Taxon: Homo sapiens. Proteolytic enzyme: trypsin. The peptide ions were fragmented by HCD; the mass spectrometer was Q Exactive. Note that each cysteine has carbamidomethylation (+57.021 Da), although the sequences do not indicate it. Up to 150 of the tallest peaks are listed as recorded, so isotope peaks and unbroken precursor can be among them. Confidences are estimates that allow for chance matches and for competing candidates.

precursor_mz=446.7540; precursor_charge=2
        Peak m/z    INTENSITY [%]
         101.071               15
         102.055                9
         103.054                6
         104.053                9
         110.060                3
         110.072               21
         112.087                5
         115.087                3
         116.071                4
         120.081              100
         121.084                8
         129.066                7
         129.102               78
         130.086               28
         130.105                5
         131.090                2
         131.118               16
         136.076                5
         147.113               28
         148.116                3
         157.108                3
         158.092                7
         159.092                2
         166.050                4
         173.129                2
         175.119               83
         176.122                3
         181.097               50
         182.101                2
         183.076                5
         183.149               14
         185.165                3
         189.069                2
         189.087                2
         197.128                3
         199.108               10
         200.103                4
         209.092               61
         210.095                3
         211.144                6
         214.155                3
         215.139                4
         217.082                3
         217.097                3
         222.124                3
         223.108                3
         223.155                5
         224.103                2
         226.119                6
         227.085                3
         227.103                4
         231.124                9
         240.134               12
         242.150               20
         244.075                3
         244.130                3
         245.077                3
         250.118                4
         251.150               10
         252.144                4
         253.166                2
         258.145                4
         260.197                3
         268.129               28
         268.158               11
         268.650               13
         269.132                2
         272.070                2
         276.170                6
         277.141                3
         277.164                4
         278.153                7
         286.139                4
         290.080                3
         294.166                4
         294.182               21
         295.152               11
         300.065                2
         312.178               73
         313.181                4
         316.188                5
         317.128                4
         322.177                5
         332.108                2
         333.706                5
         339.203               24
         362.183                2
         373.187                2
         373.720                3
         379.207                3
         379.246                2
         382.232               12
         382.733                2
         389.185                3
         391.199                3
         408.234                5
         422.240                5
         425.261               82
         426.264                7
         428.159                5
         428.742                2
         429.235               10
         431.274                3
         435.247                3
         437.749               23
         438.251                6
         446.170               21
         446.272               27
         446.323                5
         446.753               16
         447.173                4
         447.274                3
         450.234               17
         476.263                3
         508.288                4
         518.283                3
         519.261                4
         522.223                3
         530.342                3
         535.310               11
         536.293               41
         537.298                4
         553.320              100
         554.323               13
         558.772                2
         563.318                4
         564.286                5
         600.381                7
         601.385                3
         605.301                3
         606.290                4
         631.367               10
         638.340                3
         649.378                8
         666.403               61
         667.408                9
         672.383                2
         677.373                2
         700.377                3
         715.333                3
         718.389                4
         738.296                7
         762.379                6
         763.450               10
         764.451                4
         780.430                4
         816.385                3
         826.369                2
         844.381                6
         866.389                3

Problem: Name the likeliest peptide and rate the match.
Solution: EPIQLHR, near certain

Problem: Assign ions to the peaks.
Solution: 101.071 [Q immonium] | 102.055 [a1] | 110.072 [H immonium] | 112.087 [R-NH3 immonium] | 157.108 [y1-H2O] | 158.092 [y1-NH3] | 175.119 [y1] | 176.122 [y1 13C] | 183.149 [internal PI-CO] | 199.108 [a2] | 209.092 [b2-H2O] | 210.095 [b2-H2O 13C] | 211.144 [internal PI] | 214.155 [internal IQ-CO] | 223.155 [internal LH-CO] | 227.103 [b2] | 242.150 [internal IQ] | 251.150 [internal LH] | 268.650 [y4-NH3^2] | 277.164 [y4^2] | 294.166 [y2-H2O] | 295.152 [y2-NH3] | 312.178 [y2] | 313.181 [y2 13C] | 322.177 [b3-H2O] | 333.706 [y5^2] | 339.203 [internal PIQ] | 373.720 [y6-NH3^2] | 379.207 [internal QLH] | 382.232 [y6^2] | 382.733 [y6^2 13C] | 408.234 [y3-NH3] | 425.261 [y3] | 426.264 [y3 13C] | 437.749 [precursor-H2O^2] | 438.251 [precursor-H2O^2 13C] | 446.753 [precursor^2] | 450.234 [b4-H2O] | 535.310 [y4-H2O] | 536.293 [y4-NH3] | 537.298 [y4-NH3 13C] | 553.320 [y4] | 554.323 [y4 13C] | 563.318 [b5-H2O] | 649.378 [y5-NH3] | 666.403 [y5] | 667.408 [y5 13C] | 700.377 [b6-H2O] | 718.389 [b6] | 763.450 [y6] | 764.451 [y6 13C]

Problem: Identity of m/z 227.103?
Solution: The ion observed at m/z 227.103 is b2. It represents the first 2 residues (EP), charge 1+.

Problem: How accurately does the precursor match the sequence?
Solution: The mass error is +0.9 ppm, as the calculated m/z is 446.7536.

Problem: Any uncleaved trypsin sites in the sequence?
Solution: Count: 0.

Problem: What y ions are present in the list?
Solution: y1, y2, y3, y4, y5 and y6.